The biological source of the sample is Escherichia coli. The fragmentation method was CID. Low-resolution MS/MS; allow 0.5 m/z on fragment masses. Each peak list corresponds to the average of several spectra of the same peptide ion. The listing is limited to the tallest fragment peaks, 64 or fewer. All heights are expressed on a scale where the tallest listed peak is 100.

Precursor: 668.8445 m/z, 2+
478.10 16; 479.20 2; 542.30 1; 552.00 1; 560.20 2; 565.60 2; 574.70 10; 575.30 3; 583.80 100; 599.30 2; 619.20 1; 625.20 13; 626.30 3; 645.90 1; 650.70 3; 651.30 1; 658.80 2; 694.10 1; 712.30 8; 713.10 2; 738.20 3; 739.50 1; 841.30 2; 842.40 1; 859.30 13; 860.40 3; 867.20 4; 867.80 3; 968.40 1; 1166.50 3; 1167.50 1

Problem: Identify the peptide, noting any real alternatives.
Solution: VAPTTELFPM(+15.99)SK
Probability: 0.99

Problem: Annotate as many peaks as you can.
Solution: y4 = 478.10, y4 M+1 = 479.20, y10-H2O^2 = 574.70, y10^2 = 583.80, y5 = 625.20, y5 M+1 = 626.30, b7 = 712.30, y6 = 738.20, b8 = 859.30, b8 M+1 = 860.40, y7 = 867.20, y10 = 1166.50, y10 M+1 = 1167.50

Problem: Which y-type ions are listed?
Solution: y4, y5, y6, y7 and y10.

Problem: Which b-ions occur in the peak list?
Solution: b7 and b8.

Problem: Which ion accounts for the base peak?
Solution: m/z 583.80: y10^2, the last 10 residues (PTTELFPMSK), charge 2+.